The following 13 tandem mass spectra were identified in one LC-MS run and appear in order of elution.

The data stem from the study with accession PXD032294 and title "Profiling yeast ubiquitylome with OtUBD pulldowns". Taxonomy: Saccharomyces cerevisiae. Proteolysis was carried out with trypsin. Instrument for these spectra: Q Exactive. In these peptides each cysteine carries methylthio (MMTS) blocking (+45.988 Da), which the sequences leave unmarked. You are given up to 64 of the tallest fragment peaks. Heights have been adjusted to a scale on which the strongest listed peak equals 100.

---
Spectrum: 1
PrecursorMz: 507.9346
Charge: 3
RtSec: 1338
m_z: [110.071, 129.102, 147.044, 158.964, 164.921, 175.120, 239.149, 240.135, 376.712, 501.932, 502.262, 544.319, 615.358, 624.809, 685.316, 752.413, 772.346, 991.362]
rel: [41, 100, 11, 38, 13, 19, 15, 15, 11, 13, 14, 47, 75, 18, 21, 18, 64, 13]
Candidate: QKQEQQHAQLQR
Est. probability: 0.90
Precursor error: +0.8 ppm; Explained intensity: 52%; Protein: Epsin-2 (ENT2, Q05785); Residues whose order the peaks leave open: Q1-Q6, Q9-Q11
What each peak is: 175.120 y_1 +R | 544.319 y_4 +QLQ | 615.358 y_5 +A | 752.413 y_6 +H | 376.712 y_6^2+ | 624.809 y_10-NH3^2+ | 239.149 b_2-H2O | 240.135 b_2-NH3 | 501.932 p-H2O^3+ | 502.262 p-NH3^3+ | 110.071 immonium H

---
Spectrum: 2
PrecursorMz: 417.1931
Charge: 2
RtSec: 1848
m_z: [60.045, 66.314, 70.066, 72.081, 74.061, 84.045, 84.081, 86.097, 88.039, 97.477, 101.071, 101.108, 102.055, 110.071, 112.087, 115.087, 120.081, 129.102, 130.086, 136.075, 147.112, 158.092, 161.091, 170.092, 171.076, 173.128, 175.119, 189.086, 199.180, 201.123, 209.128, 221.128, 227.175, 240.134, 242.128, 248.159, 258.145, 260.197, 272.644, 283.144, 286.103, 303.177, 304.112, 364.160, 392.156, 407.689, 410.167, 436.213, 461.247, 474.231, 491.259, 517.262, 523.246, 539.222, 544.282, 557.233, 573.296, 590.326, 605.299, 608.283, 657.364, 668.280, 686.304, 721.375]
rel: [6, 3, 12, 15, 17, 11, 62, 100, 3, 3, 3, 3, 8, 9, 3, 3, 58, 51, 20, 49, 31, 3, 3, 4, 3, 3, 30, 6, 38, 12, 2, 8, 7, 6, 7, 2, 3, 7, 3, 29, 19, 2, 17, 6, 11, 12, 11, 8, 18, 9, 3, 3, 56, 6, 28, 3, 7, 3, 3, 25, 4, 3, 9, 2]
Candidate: FYSSSSR
Est. probability: 0.95
Precursor error: +0.1 ppm; Explained intensity: 27%; Protein: Acetolactate synthase catalytic subunit, mitochondrial (ILV2, P07342); Residues whose order the peaks leave open: none
What each peak is: 175.119 y_1 +R | 436.213 y_4 +SSS | 523.246 y_5 +S | 686.304 y_6 +Y | 158.092 y_1-NH3 | 283.144 a_2 | 60.045 immonium S | 112.087 immonium R-NH3 | 120.081 immonium F | 136.075 immonium Y

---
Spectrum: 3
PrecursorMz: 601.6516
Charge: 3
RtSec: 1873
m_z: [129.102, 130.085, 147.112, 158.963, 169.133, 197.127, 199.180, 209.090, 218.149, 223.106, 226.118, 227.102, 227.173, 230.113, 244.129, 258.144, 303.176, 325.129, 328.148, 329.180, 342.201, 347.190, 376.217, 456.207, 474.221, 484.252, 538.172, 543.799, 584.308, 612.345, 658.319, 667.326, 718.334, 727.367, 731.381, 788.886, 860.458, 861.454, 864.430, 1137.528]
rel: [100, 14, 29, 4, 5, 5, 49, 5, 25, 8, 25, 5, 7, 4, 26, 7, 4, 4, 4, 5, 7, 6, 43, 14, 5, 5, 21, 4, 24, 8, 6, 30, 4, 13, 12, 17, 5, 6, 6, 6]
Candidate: LLDKPVGTDHDKHEAK
Est. probability: 0.99
Precursor error: +0.4 ppm; Explained intensity: 65%; Protein: E3 ubiquitin-protein ligase TOM1 (TOM1, Q03280); Residues whose order the peaks leave open: P5-V6, G7-D9
What each peak is: 147.112 y_1 +K | 218.149 y_2 +A | 347.190 y_3 +E | 484.252 y_4 +H | 612.345 y_5 +K | 727.367 y_6 +D | 864.430 y_7 +H | 1137.528 y_10 +GTD | 667.326 y_12^2+ +PV | 788.886 y_14^2+ +DK | 227.173 b_2 +LL | 342.201 b_3 +D | 129.102 y_1-H2O | 130.085 y_1-NH3 | 329.180 y_3-H2O | 658.319 y_12-H2O^2+ | 199.180 a_2 | 169.133 int PV-CO | 197.127 int PV | 244.129 int DK | 258.144 int VGT

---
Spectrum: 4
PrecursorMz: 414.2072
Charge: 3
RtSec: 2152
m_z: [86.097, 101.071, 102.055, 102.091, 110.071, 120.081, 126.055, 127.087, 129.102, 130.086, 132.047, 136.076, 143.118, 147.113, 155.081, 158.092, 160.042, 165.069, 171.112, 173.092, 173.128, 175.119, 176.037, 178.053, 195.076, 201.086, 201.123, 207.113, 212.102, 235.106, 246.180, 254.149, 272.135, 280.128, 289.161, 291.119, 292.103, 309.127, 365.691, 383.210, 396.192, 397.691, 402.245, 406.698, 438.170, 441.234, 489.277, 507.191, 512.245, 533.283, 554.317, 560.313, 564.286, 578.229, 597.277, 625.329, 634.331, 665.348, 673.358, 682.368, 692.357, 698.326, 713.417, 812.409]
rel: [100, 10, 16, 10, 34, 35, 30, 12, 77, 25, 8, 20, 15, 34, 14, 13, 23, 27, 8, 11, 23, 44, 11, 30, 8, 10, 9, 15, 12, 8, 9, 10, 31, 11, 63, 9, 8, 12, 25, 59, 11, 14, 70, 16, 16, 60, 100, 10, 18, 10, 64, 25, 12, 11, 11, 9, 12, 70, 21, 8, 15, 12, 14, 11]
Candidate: VAEEFSESSKK
Est. probability: 0.90
Precursor error: +1.2 ppm; Explained intensity: 20%; Protein: Vacuolar basic amino acid transporter 1 (VBA1, Q04301); Residues whose order the peaks leave open: V1-A2, S6-K10
What each peak is: 147.113 y_1 +K | 665.348 y_6 | 812.409 y_7 +F | 171.112 b_2 +VA | 129.102 y_1-H2O | 130.086 y_1-NH3 | 560.313 y_5-H2O | 143.118 a_2 | 102.055 immonium E | 120.081 immonium F

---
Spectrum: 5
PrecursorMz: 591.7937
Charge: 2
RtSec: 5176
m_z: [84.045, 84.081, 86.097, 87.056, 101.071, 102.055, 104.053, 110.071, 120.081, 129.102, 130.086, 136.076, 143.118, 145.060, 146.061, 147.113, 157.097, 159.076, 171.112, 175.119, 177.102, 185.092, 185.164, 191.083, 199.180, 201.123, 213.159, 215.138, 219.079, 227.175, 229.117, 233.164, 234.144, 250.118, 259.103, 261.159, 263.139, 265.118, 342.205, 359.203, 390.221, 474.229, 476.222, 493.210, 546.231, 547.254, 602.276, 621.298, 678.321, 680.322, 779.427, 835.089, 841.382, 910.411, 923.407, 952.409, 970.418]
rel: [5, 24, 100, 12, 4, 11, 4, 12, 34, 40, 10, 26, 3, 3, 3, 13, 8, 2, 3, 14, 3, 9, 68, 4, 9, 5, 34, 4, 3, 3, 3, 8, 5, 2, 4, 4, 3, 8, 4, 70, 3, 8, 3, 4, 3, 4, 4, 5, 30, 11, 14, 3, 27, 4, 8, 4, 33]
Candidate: LVEYGFDPSR
Est. probability: 0.99
Precursor error: +1.0 ppm; Explained intensity: 66%; Protein: Structural maintenance of chromosomes protein 2 (SMC2, P38989); Residues whose order the peaks leave open: L1-V2, P8-S9
What each peak is: 175.119 y_1 +R | 359.203 y_3 +PS | 474.229 y_4 +D | 621.298 y_5 +F | 678.321 y_6 +G | 841.382 y_7 +Y | 970.418 y_8 +E | 213.159 b_2 +LV | 342.205 b_3 +E | 952.409 y_8-H2O | 185.164 a_2 | 157.097 int PS-CO | 185.092 int PS | 201.123 int VE-CO | 229.117 int VE | 84.045 immonium E-H2O | 86.097 immonium L/I | 102.055 immonium E | 120.081 immonium F | 136.076 immonium Y

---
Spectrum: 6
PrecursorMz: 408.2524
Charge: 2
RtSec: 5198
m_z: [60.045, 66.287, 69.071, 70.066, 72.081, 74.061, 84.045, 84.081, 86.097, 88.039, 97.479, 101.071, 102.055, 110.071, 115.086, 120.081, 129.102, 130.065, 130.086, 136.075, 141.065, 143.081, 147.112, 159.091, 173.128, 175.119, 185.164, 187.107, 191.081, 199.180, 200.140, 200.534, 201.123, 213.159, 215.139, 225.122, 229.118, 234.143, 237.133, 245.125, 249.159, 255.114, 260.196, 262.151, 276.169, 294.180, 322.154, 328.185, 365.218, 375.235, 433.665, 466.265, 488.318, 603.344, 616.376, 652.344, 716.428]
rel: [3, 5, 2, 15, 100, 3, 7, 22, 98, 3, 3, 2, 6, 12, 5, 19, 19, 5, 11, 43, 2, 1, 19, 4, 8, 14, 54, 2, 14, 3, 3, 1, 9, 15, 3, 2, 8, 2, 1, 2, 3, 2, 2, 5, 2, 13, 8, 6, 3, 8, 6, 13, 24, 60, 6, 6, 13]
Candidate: VLDLISR
Est. probability: 0.99
Precursor error: -1.2 ppm; Explained intensity: 59%; Protein: Protein MAM3 (MAM3, Q12296); Residues whose order the peaks leave open: none
What each peak is: 175.119 y_1 +R | 262.151 y_2 +S | 375.235 y_3 +I | 488.318 y_4 +L | 603.344 y_5 +D | 716.428 y_6 +L | 213.159 b_2 +VL | 328.185 b_3 +D | 245.125 y_2-NH3 | 185.164 a_2 | 173.128 int IS-CO | 201.123 int IS | 229.118 int LD | 60.045 immonium S | 72.081 immonium V | 86.097 immonium L/I | 88.039 immonium D

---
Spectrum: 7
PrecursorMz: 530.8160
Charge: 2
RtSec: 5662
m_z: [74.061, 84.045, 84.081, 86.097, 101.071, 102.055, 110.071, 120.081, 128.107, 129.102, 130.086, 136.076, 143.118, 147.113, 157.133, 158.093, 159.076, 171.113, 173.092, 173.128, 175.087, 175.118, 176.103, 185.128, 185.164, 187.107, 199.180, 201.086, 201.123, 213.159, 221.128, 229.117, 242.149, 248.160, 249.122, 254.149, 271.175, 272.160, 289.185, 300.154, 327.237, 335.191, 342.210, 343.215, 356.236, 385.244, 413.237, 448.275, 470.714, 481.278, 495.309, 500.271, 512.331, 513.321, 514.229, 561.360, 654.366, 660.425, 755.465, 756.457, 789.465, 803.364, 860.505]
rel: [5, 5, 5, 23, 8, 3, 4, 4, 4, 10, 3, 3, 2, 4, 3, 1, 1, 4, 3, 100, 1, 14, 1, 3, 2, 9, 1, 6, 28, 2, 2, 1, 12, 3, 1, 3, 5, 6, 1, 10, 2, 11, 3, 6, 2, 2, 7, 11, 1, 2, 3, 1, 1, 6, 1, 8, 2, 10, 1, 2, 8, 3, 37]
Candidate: TVAEVILSTK
Est. probability: 0.99
Precursor error: -0.1 ppm; Explained intensity: 73%; Protein: Ribosomal RNA-processing protein 12 (RRP12, Q12754); Residues whose order the peaks leave open: T1-V2
What each peak is: 147.113 y_1 +K | 248.160 y_2 +T | 335.191 y_3 +S | 448.275 y_4 +L | 561.360 y_5 +I | 660.425 y_6 +V | 789.465 y_7 +E | 860.505 y_8 +A | 201.123 b_2 +TV | 272.160 b_3 +A | 500.271 b_5 +EV | 129.102 y_1-H2O | 130.086 y_1-NH3 | 254.149 b_3-H2O | 74.061 a_1 | 173.128 a_2 | 143.118 int VA-CO | 171.113 int VA | 173.092 int AE-CO | 185.164 int VI-CO | 201.086 int AE | 213.159 int VI | 229.117 int EV | 300.154 int VAE | 413.237 int AEVI | 84.045 immonium E-H2O | 84.081 immonium K-NH3 | 86.097 immonium L/I | 102.055 immonium E

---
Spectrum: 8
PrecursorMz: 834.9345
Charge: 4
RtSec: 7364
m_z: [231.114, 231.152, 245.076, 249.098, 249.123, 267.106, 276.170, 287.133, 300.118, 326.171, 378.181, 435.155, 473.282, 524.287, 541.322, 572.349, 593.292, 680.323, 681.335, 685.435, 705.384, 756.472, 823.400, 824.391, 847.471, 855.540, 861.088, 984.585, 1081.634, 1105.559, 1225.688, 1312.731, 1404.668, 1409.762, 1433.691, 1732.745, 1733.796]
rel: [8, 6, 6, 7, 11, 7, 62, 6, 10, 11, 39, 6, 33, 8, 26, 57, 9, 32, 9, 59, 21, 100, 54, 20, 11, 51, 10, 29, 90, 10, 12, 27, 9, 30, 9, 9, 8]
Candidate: FTFKPSDPSEGAHTSKPLPSGSPEVALVNLAR
Est. probability: 0.90
Precursor error: -1.8 ppm; Explained intensity: 82%; Protein: ATP-dependent helicase FUN30 (FUN30, P31380); Residues whose order the peaks leave open: F1-T2, F3-K4, P5-D7, P8-L18, G21-S22, N29-R32
What each peak is: 473.282 y_4 | 572.349 y_5 +V | 685.435 y_6 +L | 756.472 y_7 +A | 855.540 y_8 +V | 984.585 y_9 +E | 1081.634 y_10 +P | 541.322 y_10^2+ | 1225.688 y_12 +GS | 1312.731 y_13 +S | 1409.762 y_14 +P | 705.384 y_14^2+ | 249.123 b_2 +FT | 524.287 b_4 +FK | 823.400 b_7 +PSD | 861.088 b_25^3+ | 231.114 b_2-H2O | 378.181 b_3-H2O | 276.170 int FK | 300.118 int PSD | 326.171 int PEV

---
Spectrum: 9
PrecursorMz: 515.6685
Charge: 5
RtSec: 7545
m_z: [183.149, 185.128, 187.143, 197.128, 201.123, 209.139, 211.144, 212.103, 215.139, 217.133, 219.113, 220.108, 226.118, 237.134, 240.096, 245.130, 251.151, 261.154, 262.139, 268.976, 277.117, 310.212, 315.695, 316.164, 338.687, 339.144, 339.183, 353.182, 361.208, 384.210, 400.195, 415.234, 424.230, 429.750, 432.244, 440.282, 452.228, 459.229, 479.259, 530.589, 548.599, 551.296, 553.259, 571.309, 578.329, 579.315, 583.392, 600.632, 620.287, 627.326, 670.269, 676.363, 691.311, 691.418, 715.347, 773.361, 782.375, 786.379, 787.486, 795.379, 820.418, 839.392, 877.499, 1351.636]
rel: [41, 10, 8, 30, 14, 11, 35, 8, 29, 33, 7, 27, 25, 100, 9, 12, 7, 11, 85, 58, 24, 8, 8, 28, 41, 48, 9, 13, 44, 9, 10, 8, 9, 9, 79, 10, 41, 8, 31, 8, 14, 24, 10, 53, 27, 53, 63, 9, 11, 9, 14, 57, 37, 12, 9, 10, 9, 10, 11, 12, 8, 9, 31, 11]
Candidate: VHYLNPDHEFVHTPLVPFAVDK
Est. probability: 0.99
Precursor error: -0.2 ppm; Explained intensity: 40%; Protein: Phosphoribomutase (PRM15, Q03262); Residues whose order the peaks leave open: V1-H2, L4-N5, P6-D7, H8-E9, F10-V11, H12-T13, P14-L15, D21-K22
What each peak is: 262.139 y_2 +DK | 361.208 y_3 +V | 432.244 y_4 +A | 579.315 y_5 +F | 676.363 y_6 +P | 338.687 y_6^2+ | 237.134 b_2 +VH | 400.195 b_3 +Y | 627.326 b_5 +LN | 839.392 b_7 +PD | 553.259 b_9^2+ +HE | 1351.636 b_11 +FV | 795.379 b_13^2+ +HT | 530.589 b_13^3+ | 600.632 b_15^3+ +PL | 786.379 b_13-H2O^2+ | 209.139 a_2 | 310.212 int PLV | 316.164 int PFA | 415.234 int VPFA

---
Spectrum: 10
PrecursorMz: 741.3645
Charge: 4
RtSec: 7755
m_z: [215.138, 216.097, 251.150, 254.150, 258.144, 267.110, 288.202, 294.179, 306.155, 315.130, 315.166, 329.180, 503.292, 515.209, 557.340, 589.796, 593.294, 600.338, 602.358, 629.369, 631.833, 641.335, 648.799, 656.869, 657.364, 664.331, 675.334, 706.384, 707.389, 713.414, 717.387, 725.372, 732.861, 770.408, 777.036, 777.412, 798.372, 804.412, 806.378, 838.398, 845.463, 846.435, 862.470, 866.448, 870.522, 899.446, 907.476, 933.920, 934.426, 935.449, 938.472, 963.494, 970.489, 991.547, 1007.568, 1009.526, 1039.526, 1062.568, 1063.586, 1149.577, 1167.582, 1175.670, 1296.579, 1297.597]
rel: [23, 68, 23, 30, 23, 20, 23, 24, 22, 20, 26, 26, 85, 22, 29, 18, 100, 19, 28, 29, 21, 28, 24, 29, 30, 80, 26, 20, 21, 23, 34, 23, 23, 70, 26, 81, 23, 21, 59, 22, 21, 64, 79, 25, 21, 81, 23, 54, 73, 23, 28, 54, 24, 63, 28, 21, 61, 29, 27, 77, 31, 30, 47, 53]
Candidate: LALHELANFSPANEHDDEIEDVSQLR
Est. probability: 0.90
Precursor error: +6.2 ppm; Explained intensity: 28%; Protein: HAT1-interacting factor 1 (HIF1, Q12373); Residues whose order the peaks leave open: L1-N8, F9-S10, P11-I19, S23-Q24, L25-R26
What each peak is: 288.202 y_2 +LR | 503.292 y_4 +SQ | 602.358 y_5 +V | 717.387 y_6 +D | 846.435 y_7 +E | 933.920 y_16^2+ | 862.470 b_8 | 593.294 y_10-H2O^2+ | 991.547 b_9-H2O | 315.130 int ANE | 315.166 int VSQ | 329.180 int SQL | 934.426 y_16^2+ 13C

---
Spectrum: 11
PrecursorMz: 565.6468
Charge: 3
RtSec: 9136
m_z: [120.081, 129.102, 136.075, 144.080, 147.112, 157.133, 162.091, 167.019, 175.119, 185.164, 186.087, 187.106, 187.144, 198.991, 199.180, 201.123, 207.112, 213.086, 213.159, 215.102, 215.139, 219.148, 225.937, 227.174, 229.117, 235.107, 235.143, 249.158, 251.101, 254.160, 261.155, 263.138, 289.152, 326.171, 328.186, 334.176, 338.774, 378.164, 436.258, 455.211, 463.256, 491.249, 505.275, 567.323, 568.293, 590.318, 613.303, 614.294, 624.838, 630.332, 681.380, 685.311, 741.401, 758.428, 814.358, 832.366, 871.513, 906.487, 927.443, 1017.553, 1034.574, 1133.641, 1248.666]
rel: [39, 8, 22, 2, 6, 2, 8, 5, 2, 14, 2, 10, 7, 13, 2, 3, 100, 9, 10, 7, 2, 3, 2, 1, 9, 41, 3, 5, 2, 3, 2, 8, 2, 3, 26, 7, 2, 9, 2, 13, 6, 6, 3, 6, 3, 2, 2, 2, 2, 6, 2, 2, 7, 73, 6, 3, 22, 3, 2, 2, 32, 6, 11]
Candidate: SFVLDVYIPRPFNK
Est. probability: 0.99
Precursor error: -0.4 ppm; Explained intensity: 75%; Protein: Translation initiation factor eIF2 assembly protein (CDC123, Q05791); Residues whose order the peaks leave open: S1-F2, V6-Y7, P9-R10, P11-F12
What each peak is: 147.112 y_1 +K | 261.155 y_2 +N | 505.275 y_4 +PF | 758.428 y_6 +PR | 871.513 y_7 +I | 436.258 y_7^2+ | 1133.641 y_9 +VY | 567.323 y_9^2+ | 1248.666 y_10 +D | 624.838 y_10^2+ | 681.380 y_11^2+ +L | 235.107 b_2 +SF | 334.176 b_3 +V | 129.102 y_1-H2O | 741.401 y_6-NH3 | 1017.553 y_8-NH3 | 207.112 a_2 | 185.164 int VL-CO | 187.106 int DV-CO | 201.123 int LD-CO | 213.159 int VL | 215.102 int DV | 229.117 int LD | 235.143 int VY-CO | 254.160 int PR | 263.138 int VY | 328.186 int VLD | 378.164 int DVY | 491.249 int LDVY | 120.081 immonium F | 136.075 immonium Y

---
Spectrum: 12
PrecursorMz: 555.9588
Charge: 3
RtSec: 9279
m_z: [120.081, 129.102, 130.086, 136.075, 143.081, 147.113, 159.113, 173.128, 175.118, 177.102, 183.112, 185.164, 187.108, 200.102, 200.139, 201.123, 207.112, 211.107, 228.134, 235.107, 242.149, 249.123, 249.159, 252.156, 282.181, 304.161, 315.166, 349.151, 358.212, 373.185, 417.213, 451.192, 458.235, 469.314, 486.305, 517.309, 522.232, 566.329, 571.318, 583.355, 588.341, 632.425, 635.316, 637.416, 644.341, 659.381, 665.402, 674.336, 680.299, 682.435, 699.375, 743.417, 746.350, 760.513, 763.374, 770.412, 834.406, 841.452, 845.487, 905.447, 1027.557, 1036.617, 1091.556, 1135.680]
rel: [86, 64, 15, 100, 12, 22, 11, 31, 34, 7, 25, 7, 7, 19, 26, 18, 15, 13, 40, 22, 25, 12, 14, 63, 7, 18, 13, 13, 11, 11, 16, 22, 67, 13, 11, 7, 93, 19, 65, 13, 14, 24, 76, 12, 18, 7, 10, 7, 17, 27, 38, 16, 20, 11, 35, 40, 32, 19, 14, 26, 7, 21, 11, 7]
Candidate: LNSFISVAAQLAM(ox)ER
Est. probability: 0.99
Precursor error: -0.6 ppm; Explained intensity: 53%; Protein: Protein SAN1 (SAN1, P22470); Residues whose order the peaks leave open: L1-N2, F4-I5, S6-V7
What each peak is: 175.118 y_1 +R | 304.161 y_2 +E | 451.192 y_3 +M(ox) | 522.232 y_4 +A | 635.316 y_5 +L | 763.374 y_6 +Q | 834.406 y_7 +A | 905.447 y_8 +A | 1091.556 y_10 +SV | 228.134 b_2 +LN | 315.166 b_3 +S | 458.235 y_4-CH4SO | 571.318 y_5-CH4SO | 699.375 y_6-CH4SO | 746.350 y_6-NH3 | 373.185 y_6-H2O^2+ | 770.412 y_7-CH4SO | 841.452 y_8-CH4SO | 211.107 b_2-NH3 | 644.341 b_6-H2O | 200.139 a_2 | 242.149 int VAA | 349.151 int NSF | 120.081 immonium F

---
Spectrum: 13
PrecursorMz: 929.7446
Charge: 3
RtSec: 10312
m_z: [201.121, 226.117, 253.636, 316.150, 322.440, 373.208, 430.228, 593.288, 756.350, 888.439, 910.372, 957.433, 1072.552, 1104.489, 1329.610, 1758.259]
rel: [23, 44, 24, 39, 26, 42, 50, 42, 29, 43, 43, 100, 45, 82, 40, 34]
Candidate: SLDLFNFLTEECPQFSNYYGPEK
Est. probability: 0.90
Precursor error: -4.5 ppm; Explained intensity: 76%; Protein: Ubiquitin carboxyl-terminal hydrolase 2 (UBP2, Q01476); Residues whose order the peaks leave open: S1-L2, L4-C12, P13-Q14, S16-N17, P21-K23
What each peak is: 373.208 y_3 +PEK | 430.228 y_4 +G | 593.288 y_5 +Y | 756.350 y_6 +Y | 957.433 y_8 +SN | 1104.489 y_9 +F | 1329.610 y_11 +PQ | 201.121 b_2 +SL | 316.150 b_3 +D | 910.372 y_15-H2O^2+ | 226.117 int PQ